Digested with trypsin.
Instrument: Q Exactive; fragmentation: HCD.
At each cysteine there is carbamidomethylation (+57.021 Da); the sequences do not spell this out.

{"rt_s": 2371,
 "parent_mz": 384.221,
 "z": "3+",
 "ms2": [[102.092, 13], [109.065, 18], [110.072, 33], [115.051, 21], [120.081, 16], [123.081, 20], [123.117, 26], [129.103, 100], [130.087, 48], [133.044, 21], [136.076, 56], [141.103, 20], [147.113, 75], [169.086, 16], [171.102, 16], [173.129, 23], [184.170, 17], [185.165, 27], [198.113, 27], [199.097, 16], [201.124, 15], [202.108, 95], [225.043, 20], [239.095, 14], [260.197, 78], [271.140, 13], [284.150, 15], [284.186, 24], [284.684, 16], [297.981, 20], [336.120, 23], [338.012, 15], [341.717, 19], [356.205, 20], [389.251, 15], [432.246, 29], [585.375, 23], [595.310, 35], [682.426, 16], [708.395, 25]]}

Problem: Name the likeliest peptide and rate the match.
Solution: {"ISK(+114.04)LYGDLK": "99%"}

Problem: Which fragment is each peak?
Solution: 129.103 is y1-H2O, 260.197 is y2, 147.113 is y1, 136.076 is immonium Y, 130.087 is y1-NH3, 595.310 is y5, 432.246 is y4, 708.395 is y6, 173.129 is a2, 336.120 is int. YGD, 201.124 is b2